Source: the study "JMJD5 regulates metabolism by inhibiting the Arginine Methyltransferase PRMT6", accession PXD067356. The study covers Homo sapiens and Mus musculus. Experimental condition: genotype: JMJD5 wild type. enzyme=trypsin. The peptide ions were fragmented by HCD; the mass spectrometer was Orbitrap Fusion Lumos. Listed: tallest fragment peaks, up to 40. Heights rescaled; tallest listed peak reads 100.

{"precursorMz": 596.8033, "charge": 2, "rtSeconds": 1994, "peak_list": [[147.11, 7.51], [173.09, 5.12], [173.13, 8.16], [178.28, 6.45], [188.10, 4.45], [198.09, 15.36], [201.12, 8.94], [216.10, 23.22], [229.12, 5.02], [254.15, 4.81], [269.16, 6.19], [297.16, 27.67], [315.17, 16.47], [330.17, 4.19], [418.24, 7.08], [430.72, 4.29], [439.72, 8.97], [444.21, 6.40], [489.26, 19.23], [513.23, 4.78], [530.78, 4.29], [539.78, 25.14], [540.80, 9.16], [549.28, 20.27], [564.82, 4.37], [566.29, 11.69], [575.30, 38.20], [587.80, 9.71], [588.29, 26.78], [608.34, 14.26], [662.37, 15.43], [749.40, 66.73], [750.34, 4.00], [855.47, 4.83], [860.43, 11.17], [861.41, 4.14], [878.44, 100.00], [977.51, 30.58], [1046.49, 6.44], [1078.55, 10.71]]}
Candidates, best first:
1. (+43.01)-ATVESIMRDK (85%)
2. something else (15%)
Monoisotopic mass: 1191.5918 Da
Explained intensity: 82%
Bonds covered: 8 of 9
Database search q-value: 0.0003
Interpreted peaks: y1 at 147.11, TV-CO internal at 173.13, a2 at 188.10, b2-H2O at 198.09, TV internal at 201.12, b2 at 216.10, VE internal at 229.12, b3-H2O at 297.16, b3 at 315.17, TVE internal at 330.17, y3 at 418.24, y7-H2O++ at 430.72, y7++ at 439.72, b4 at 444.21, y8++ at 489.26, b5-H2O at 513.23, y9-H2O++ at 530.78, y9++ at 539.78, y4 at 549.28, parent-H2O++ at 587.80, parent-NH3++ at 588.29, y5 at 662.37, y6 at 749.40, y7-H2O at 860.43, y7-NH3 at 861.41, y7 at 878.44, y8 at 977.51, b9 at 1046.49, y9 at 1078.55